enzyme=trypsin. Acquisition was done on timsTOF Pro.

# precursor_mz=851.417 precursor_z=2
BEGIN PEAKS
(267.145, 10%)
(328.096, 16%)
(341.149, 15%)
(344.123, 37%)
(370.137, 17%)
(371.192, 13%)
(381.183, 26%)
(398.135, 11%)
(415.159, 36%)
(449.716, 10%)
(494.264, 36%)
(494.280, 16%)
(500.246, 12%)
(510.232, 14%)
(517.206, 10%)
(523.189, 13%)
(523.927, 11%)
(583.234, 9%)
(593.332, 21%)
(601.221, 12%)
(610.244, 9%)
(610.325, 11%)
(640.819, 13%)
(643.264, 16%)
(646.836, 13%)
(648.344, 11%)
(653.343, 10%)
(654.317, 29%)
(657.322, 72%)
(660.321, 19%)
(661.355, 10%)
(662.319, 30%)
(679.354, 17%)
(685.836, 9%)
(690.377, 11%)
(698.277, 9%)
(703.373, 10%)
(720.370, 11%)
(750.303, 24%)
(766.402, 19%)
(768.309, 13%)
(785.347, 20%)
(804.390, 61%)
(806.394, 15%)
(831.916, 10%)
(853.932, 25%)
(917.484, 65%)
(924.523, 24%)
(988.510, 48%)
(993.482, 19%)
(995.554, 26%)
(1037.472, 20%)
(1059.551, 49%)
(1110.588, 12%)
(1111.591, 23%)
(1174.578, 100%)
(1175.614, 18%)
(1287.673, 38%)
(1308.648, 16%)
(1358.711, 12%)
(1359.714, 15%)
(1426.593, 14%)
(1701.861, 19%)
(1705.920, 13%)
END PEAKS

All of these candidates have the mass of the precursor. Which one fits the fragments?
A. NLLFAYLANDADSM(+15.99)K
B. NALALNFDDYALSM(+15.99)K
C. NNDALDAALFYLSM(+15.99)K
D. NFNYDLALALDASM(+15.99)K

C, which is NNDALDAALFYLSM(+15.99)K.

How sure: confident
Explained peaks:
| m/z | ion |
|---|---|
| 1174.578 | y10 |
| 657.322 | y5 |
| 917.484 | y7 |
| 804.390 | y6 |
| 1059.551 | y9 |
| 988.510 | y8 |
| 1287.673 | y11 |
| 344.123 | b3 |
| 494.264 | y4 |
| 415.159 | b4 |
| 995.554 | y9-CH4SO |
| 381.183 | y3 |
| 924.523 | y8-CH4SO |
| 593.332 | y5-CH4SO |
| 785.347 | b8 |
| 643.264 | b6 |
| 1359.714 | y12 isotope |
| 510.232 | b5-H2O |
| 768.309 | b8-NH3 |
| 371.192 | internal-ALDA |
| 1110.588 | y10-CH4SO |
| 1358.711 | y12 |
| 398.135 | b4-NH3 |